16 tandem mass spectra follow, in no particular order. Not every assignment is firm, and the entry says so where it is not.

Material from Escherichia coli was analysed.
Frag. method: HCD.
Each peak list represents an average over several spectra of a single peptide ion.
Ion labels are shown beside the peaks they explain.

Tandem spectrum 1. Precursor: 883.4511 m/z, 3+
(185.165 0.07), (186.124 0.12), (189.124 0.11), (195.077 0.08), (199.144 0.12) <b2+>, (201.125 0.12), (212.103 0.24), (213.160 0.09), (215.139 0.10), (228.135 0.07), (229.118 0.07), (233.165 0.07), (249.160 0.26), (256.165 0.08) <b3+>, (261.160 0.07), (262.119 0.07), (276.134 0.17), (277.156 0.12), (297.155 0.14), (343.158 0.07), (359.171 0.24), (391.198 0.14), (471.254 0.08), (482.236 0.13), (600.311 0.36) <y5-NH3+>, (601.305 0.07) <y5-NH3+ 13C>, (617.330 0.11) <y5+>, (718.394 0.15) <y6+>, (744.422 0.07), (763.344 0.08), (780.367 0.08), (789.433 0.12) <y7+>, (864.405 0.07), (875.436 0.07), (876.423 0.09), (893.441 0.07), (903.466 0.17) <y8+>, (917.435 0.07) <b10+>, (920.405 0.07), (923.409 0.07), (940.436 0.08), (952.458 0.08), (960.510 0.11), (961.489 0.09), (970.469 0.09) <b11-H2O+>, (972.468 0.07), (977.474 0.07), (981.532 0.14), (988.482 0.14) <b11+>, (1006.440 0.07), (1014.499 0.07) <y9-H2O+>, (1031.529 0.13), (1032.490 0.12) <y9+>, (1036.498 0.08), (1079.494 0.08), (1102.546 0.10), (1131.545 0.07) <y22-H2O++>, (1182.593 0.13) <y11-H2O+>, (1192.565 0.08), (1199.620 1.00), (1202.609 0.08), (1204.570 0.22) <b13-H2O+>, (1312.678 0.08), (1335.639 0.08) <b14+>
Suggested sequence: VVGLDMGTGSAFSLLPAQ[Deamidated]NATGNWIK
Certainty: 70%
Alternative assignments: VVGLDMGTGSAFSLLPAQN[Deamidated]ATGNWIK 20%
Too few site-determining ions to place the modification firmly.

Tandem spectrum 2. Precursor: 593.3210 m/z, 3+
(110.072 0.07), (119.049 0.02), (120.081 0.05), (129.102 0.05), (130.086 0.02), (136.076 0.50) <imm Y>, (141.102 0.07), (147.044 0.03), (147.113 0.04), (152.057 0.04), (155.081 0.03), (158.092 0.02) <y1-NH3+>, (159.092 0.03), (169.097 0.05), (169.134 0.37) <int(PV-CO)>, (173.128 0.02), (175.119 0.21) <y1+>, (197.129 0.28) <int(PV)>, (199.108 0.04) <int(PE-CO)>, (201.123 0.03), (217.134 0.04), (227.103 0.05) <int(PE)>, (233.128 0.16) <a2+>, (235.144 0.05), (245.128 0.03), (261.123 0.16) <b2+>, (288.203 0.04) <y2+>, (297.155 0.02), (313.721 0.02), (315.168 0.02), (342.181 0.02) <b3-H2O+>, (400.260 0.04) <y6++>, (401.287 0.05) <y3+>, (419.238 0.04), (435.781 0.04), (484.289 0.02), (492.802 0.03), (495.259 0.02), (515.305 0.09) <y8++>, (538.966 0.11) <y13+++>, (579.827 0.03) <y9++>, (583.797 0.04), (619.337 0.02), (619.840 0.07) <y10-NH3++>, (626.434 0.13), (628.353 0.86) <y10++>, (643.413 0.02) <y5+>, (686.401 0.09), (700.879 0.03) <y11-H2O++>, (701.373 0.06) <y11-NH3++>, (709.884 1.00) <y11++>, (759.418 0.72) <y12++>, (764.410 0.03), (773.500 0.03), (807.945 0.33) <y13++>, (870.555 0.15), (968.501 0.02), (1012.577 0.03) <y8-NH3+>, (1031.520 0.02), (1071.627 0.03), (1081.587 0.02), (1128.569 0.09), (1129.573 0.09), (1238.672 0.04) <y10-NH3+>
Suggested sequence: YPVYPETERLEIIR
Certainty: 99%
Modified residues: none | Molecular formula: C82H128N20O24 | Calculated mass: 1776.9410 Da | Share of listed intensity explained: 76%

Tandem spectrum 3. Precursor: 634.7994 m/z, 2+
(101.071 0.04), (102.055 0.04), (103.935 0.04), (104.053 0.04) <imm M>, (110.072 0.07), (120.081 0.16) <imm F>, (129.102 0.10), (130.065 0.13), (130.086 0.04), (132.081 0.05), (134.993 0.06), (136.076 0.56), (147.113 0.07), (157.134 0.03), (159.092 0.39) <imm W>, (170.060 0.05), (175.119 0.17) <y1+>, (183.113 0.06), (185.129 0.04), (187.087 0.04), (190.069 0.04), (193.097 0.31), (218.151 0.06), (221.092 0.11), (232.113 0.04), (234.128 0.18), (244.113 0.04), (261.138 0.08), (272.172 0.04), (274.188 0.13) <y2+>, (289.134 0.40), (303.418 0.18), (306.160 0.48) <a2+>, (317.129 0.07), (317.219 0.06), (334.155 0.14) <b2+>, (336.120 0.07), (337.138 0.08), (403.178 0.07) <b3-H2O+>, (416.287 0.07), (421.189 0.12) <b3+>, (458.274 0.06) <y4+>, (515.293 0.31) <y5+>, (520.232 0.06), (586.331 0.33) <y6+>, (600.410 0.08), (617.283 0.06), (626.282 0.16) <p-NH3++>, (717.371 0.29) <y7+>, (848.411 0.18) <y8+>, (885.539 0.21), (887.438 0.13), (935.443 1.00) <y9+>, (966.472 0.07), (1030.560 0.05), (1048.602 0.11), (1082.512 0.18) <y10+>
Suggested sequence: WFSMMAGPSVR
Certainty: 99%
Modified residues: none | Molecular formula: C57H85N15O14S2 | Calculated mass: 1267.5842 Da | Share of listed intensity explained: 51%

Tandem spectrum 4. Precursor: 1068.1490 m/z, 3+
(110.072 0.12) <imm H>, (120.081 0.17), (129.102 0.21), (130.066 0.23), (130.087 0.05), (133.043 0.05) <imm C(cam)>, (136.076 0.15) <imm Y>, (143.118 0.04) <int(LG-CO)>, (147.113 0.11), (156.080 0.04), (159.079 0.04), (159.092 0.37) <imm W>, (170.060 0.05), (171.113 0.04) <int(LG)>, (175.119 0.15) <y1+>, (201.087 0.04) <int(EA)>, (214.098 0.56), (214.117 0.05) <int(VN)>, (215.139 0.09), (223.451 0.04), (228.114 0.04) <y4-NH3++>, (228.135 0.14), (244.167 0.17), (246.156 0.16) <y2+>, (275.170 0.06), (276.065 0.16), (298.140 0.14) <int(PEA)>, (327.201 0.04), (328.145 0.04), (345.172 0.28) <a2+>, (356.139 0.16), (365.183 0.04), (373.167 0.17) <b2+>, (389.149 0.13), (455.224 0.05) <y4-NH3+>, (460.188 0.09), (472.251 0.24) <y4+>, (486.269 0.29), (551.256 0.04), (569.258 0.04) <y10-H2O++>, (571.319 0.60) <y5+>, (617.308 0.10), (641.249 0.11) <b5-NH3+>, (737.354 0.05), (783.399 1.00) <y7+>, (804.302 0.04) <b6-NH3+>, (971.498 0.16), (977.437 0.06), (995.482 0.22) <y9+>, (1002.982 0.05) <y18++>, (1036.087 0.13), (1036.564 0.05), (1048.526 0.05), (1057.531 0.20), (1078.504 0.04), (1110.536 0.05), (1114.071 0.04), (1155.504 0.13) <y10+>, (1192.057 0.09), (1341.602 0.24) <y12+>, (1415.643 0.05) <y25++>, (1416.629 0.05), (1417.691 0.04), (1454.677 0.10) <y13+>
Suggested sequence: WWGNNYYDVNELGHISVC[Carbamidomethyl]PDPDVPEAR
Certainty: 90%
Modified residues: carbamidomethylation on C18 | Molecular formula: C143H200N38O45S | Calculated mass: 3201.4250 Da | Share of listed intensity explained: 54%

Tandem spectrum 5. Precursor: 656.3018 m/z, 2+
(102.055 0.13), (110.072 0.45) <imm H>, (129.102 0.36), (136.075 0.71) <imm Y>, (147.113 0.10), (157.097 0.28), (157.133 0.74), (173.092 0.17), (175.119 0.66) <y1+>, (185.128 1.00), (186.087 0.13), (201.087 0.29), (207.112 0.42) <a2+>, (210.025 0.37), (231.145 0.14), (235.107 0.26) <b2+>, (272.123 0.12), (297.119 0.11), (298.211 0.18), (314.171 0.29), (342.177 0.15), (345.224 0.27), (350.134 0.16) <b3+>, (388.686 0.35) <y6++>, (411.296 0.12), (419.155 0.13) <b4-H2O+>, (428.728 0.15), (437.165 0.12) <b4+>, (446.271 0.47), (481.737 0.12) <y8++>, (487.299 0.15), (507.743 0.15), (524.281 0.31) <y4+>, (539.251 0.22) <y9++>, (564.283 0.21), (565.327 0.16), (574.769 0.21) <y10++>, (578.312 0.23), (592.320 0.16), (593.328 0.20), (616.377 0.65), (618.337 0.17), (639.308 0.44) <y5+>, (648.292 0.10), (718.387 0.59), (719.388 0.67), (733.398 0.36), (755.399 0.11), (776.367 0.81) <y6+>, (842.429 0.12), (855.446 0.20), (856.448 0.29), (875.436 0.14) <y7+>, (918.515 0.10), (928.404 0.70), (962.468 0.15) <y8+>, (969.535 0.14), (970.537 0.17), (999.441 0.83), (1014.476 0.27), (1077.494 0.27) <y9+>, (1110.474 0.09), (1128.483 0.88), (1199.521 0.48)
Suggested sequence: YADSVHDYVSR
Certainty: 99%
Modified residues: none | Molecular formula: C57H82N16O20 | Calculated mass: 1310.5891 Da | Share of listed intensity explained: 30%

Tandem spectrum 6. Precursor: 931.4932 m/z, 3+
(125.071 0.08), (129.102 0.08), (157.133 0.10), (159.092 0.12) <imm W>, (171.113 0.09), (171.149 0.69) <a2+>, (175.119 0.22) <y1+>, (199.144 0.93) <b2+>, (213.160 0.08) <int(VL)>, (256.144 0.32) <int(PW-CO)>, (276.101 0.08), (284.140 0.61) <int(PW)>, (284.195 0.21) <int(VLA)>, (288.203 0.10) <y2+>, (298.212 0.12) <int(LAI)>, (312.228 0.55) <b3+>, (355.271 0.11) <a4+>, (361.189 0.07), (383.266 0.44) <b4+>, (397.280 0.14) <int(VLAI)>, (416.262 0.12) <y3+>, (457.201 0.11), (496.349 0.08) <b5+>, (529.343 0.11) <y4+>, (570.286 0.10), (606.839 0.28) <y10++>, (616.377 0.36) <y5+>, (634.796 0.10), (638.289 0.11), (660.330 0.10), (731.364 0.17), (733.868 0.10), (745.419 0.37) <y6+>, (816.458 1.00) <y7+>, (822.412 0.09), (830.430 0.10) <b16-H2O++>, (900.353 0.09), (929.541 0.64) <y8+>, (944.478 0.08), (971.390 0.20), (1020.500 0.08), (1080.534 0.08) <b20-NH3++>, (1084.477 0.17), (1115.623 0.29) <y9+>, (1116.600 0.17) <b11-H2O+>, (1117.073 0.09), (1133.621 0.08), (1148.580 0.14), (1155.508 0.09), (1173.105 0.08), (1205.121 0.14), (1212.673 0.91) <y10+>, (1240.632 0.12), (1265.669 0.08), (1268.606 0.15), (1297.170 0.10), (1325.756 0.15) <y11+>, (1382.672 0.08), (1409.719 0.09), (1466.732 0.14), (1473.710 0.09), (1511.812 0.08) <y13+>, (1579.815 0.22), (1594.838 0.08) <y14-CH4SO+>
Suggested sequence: VVLAIAN[Deamidated]DSHLM[Oxidation]ADLPWIAESIQLR
Certainty: 99%
Modified residues: deamidation on N7 and oxidation on M12 | Molecular formula: C125H202N32O38S | Calculated mass: 2791.4579 Da | Share of listed intensity explained: 72%

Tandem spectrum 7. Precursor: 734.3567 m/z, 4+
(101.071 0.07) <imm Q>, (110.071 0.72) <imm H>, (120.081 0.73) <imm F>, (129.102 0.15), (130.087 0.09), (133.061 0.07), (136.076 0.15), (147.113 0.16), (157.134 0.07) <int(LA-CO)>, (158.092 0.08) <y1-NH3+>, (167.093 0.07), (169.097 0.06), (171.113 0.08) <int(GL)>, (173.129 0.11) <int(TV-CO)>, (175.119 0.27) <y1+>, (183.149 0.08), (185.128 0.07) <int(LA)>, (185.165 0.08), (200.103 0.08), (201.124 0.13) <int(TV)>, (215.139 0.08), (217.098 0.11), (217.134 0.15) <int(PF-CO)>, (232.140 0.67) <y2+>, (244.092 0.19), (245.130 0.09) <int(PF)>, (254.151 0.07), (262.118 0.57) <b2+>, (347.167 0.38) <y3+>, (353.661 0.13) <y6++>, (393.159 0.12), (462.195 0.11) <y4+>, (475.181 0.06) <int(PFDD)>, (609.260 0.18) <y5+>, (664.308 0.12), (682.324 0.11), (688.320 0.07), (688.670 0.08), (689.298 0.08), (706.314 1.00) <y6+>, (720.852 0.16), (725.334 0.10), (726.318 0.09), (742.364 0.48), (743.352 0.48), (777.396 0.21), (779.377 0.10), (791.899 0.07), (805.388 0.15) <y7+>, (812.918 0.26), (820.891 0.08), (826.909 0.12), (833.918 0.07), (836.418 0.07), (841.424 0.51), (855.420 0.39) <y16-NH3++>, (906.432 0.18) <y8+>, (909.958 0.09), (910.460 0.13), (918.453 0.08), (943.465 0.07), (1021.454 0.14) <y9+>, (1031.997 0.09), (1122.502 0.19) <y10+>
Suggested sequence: FNM[Oxidation]LASTGQGAGGLLLAGHTDTVPFDDGR
Certainty: 75%
Alternative assignments: FNMLASTGQGAGGLLLAGH[Oxidation]TDTVPFDDGR 15%
Too few site-determining ions to place the modification firmly.

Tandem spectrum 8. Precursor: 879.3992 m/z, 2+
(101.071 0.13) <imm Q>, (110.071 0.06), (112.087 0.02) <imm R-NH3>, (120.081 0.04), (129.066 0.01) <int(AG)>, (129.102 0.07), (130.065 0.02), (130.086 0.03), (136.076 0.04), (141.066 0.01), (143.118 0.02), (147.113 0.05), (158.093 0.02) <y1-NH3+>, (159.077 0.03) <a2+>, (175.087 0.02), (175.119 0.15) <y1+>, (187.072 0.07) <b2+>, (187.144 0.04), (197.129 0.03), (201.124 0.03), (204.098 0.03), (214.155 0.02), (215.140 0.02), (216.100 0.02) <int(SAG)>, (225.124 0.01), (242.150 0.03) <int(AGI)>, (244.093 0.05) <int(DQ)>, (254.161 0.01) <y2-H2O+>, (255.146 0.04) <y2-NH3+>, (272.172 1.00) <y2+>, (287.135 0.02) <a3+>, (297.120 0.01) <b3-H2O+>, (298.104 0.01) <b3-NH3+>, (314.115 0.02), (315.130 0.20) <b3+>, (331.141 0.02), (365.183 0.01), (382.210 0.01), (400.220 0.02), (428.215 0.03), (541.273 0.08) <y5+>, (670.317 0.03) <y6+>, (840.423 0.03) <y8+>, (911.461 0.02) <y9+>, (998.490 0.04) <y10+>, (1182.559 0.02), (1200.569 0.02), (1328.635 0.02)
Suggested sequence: ADQMQWSAGIEPGDPR
Certainty: 99%
Modified residues: none | Molecular formula: C74H112N22O26S | Calculated mass: 1756.7839 Da | Share of listed intensity explained: 74%

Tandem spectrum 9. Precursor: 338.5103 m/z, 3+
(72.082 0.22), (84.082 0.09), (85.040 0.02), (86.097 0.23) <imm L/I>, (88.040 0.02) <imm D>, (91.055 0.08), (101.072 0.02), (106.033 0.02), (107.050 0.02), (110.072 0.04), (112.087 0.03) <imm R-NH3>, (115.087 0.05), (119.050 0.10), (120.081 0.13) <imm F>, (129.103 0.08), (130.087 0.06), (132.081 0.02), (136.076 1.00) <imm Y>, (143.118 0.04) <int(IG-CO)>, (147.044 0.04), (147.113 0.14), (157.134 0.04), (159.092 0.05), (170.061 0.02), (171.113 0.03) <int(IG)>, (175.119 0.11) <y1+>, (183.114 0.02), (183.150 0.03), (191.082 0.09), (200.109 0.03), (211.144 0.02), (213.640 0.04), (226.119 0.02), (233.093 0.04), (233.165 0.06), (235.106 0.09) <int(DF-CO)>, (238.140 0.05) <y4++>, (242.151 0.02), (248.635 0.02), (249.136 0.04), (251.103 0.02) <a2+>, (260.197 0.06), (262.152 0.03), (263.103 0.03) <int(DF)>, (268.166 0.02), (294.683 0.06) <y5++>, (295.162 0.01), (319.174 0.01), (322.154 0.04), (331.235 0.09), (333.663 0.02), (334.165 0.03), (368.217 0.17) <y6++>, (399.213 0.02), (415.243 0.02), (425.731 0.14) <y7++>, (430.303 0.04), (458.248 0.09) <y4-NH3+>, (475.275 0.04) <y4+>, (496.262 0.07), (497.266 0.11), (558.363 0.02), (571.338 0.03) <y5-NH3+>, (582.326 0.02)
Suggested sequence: YDFIGSRR
Certainty: 99%
Modified residues: none | Molecular formula: C45H68N14O13 | Calculated mass: 1012.5090 Da | Share of listed intensity explained: 52%

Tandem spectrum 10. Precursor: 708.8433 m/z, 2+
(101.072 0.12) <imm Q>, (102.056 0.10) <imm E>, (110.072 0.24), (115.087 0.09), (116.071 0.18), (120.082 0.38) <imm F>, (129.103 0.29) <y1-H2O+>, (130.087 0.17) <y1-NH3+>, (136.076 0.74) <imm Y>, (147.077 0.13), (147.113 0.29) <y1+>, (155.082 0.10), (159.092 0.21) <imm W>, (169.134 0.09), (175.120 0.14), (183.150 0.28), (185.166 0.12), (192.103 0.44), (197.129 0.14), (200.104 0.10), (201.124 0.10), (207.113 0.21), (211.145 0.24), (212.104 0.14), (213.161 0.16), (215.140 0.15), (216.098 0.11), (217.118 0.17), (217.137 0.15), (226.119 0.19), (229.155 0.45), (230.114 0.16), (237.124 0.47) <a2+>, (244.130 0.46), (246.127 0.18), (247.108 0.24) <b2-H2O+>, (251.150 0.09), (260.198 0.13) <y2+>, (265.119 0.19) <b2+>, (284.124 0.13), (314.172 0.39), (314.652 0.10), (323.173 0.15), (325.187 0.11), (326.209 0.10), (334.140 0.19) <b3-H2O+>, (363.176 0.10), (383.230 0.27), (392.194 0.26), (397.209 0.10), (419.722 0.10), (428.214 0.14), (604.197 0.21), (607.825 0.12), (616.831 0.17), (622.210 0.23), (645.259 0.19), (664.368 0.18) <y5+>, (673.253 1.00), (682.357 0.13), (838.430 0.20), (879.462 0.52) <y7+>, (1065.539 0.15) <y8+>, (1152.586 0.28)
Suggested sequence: YTSWSQFQELK
Certainty: 99%
Modified residues: none | Molecular formula: C66H93N15O20 | Calculated mass: 1415.6721 Da | Share of listed intensity explained: 32%

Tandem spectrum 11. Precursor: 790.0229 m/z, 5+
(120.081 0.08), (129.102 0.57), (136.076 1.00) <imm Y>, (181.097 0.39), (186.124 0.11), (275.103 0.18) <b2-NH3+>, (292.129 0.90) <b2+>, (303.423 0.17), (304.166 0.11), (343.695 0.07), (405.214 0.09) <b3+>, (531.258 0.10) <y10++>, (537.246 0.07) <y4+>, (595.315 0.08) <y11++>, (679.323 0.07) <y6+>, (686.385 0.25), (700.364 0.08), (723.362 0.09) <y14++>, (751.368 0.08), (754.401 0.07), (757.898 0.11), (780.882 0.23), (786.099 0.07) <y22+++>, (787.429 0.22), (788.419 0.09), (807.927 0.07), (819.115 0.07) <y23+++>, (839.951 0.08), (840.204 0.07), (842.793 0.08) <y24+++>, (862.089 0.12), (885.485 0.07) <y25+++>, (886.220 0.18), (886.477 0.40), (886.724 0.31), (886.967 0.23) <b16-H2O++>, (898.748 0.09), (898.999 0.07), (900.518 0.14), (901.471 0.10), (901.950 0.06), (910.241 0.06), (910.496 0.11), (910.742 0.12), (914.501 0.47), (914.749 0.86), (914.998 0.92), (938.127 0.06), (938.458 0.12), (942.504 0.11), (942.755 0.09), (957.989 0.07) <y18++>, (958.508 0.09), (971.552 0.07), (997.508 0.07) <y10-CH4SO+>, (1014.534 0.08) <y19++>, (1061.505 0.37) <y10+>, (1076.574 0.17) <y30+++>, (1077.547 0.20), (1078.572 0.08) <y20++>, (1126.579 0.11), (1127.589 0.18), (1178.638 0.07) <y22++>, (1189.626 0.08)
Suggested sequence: YQISVKPQGYQQAVTVKLLNLEQAGKPVADAASM[Oxidation]QR
Certainty: 90%
Modified residues: oxidation on M34 | Molecular formula: C173H285N49O54S | Calculated mass: 3945.0782 Da | Share of listed intensity explained: 34%

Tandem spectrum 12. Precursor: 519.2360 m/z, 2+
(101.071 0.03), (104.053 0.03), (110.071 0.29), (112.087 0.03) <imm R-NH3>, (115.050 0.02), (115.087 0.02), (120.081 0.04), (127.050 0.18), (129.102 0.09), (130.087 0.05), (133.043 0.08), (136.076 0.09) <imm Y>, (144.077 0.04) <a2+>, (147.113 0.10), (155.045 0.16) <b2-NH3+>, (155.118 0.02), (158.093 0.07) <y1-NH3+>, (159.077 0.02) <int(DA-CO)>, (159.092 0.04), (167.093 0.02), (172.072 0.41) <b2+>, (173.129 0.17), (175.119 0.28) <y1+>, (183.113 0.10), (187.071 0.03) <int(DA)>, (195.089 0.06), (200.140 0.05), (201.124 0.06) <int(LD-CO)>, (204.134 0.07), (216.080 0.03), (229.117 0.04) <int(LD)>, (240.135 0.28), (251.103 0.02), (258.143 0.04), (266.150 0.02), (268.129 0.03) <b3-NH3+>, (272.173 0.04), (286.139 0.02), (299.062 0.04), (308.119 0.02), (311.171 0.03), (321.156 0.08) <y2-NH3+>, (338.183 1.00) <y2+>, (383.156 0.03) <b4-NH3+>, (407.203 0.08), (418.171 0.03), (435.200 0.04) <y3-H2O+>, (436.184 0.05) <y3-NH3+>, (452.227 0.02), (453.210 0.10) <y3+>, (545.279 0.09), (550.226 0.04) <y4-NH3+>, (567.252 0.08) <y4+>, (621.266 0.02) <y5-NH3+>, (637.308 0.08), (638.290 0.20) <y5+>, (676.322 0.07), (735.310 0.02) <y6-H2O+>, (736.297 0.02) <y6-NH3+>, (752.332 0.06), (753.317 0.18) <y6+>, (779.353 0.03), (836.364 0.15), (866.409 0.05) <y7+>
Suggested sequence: GNLDANN[Deamidated]YR
Certainty: 75%
Alternative assignments: GNIDANN[Deamidated]YR 20%

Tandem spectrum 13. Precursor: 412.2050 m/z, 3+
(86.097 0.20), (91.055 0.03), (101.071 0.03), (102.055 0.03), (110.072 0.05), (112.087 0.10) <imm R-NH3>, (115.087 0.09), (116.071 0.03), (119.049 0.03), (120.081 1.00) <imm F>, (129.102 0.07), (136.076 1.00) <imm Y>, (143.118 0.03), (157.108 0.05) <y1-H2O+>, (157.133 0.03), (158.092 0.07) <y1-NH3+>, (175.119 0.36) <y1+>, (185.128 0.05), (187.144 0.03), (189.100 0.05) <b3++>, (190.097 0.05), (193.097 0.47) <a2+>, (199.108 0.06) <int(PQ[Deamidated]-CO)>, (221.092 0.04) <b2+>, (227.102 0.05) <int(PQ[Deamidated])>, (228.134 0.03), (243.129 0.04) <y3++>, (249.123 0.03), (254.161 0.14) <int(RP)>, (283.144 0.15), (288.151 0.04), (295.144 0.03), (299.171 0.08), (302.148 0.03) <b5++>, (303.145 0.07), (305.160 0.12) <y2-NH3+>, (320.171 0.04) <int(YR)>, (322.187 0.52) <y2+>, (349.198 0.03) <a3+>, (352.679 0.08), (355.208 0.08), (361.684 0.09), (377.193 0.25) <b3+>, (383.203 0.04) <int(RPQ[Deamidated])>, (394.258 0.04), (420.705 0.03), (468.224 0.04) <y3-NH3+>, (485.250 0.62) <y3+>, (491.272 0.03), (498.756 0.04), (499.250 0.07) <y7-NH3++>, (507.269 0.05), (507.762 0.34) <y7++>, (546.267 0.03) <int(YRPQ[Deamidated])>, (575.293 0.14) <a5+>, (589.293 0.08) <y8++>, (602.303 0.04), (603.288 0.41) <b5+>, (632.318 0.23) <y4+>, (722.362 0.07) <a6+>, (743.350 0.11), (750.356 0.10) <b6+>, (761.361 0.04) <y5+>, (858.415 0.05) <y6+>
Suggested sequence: GYRPQ[Deamidated]FYFR
Certainty: 99%
Modified residues: deamidation on Q5 | Molecular formula: C60H79N15O14 | Calculated mass: 1233.5931 Da | Share of listed intensity explained: 79%

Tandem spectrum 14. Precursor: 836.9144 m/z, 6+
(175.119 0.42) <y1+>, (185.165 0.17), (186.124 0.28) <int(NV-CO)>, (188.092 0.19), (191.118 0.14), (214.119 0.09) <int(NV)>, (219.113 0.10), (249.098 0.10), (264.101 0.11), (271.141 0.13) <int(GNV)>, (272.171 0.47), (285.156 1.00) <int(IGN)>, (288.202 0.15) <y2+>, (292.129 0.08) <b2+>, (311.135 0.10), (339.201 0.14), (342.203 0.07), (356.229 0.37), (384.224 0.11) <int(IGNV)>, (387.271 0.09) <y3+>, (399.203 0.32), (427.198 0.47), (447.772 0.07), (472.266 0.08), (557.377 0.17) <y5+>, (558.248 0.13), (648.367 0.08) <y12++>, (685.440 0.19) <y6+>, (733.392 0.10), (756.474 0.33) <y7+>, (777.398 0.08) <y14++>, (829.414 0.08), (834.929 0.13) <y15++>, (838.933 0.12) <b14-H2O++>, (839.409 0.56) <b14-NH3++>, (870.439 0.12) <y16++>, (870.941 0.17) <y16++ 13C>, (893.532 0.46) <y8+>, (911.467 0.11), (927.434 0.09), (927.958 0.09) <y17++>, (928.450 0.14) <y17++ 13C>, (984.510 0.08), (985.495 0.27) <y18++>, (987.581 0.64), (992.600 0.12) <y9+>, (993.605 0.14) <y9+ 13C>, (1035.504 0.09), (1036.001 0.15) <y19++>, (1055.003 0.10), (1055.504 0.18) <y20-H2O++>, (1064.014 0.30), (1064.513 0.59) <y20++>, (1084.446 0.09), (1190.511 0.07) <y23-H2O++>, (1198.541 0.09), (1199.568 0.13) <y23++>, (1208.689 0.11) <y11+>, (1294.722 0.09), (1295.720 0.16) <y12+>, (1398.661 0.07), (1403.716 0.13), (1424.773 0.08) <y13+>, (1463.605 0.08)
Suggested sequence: YQEILTDPSYSRQIVTLTYPHIGNVGTN[Deamidated]DADEESSQ[Deamidated]VHAQGLVIR
Certainty: 55%
Alternative assignments: YQEILTDPSYSRQIVTLTYPHIGN[Deamidated]VGTNDADEESSQ[Deamidated]VHAQGLVIR 30%
Too few site-determining ions to place the modification firmly.

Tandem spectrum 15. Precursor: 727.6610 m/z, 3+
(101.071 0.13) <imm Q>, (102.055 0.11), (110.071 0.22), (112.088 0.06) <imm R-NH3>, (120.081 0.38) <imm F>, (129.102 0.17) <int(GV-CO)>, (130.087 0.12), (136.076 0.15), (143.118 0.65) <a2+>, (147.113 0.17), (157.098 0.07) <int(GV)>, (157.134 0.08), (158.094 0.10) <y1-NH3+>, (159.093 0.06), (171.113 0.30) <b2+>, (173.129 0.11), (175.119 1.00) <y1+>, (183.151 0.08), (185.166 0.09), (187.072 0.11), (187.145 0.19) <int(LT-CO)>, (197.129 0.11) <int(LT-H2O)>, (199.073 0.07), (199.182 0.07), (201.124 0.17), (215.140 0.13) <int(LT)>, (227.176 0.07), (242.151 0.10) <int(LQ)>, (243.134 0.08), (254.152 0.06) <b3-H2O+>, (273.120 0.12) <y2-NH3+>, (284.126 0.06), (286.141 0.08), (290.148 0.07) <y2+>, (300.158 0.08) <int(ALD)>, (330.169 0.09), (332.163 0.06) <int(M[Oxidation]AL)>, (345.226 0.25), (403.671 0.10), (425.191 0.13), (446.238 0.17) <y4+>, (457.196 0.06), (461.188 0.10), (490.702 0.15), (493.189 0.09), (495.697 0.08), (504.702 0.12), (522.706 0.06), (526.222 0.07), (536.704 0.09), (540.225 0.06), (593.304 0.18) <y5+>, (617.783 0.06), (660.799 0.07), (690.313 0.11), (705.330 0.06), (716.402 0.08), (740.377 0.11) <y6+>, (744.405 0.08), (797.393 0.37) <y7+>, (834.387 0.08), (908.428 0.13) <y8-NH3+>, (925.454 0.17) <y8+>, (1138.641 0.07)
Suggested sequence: GLTNM[Oxidation]ALDDSALQGFFGVDR plus a potassium ion in place of a proton (+37.956 Da), site not determined
Certainty: 90%

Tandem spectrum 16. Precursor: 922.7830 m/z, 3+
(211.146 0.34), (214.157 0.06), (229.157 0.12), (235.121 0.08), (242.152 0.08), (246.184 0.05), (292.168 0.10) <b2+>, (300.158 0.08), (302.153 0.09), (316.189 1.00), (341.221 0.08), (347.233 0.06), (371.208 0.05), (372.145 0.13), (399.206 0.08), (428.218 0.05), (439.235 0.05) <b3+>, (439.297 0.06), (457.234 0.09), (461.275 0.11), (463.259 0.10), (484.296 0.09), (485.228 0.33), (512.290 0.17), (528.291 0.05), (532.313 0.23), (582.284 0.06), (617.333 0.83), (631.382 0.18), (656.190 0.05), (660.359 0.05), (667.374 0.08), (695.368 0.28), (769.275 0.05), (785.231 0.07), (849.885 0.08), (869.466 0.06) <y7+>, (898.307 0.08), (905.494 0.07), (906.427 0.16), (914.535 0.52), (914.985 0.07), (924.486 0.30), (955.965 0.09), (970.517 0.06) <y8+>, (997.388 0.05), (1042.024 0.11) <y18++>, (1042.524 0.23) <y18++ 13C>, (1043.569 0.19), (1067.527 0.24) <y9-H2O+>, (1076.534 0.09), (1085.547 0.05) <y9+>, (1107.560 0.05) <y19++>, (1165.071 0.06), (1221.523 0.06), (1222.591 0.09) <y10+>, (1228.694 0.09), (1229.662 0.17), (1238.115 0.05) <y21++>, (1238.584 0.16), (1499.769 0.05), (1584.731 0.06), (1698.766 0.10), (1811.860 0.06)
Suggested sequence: YKFNMPSSEAIYLHDTPNHNLFK
Certainty: 90%
Modified residues: none | Molecular formula: C127H184N32O36S | Calculated mass: 2765.3272 Da | Share of listed intensity explained: 13%